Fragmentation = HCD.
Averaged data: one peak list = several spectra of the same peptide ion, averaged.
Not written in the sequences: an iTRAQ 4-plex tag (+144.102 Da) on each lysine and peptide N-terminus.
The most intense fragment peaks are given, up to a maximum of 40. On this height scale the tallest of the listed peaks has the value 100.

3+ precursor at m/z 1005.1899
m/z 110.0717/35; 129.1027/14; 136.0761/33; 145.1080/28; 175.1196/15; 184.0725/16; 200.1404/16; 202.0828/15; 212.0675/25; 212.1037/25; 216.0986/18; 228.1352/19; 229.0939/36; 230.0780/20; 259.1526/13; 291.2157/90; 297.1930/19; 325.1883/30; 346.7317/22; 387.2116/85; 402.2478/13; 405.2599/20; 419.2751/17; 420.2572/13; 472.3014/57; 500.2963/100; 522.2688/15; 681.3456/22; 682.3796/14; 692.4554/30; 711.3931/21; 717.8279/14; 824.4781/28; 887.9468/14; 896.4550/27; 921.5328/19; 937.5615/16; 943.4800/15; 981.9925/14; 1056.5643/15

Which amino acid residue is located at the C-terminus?
Residue: lysine (K).

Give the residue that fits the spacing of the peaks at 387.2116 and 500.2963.
A gap of 113.0847 fits leucine or isoleucine (L/I), residue mass 113.0841.

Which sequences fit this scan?
AGNLPGGIINGNPSEDTNNLNDKEK (very high)

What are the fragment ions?
y1+ = 291.2157, y2+ = 420.2572, y3+ = 692.4554, y3++ = 346.7317, y5+ = 921.5328, y9++ = 682.3796, y13++ = 896.4550, y15++ = 981.9925, b3+ = 387.2116, b4+ = 500.2963, b7+ = 711.3931, b8+ = 824.4781, b9+ = 937.5615, y2-H2O+ = 402.2478, y13-NH3++ = 887.9468, a4+ = 472.3014, int. NL-CO = 200.1404, int. ND-CO = 202.0828, int. NP = 212.1037, int. TN = 216.0986, int. NL = 228.1352, int. NN = 229.0939, int. ND = 230.0780, int. NLP = 325.1883, tag ion = 145.1080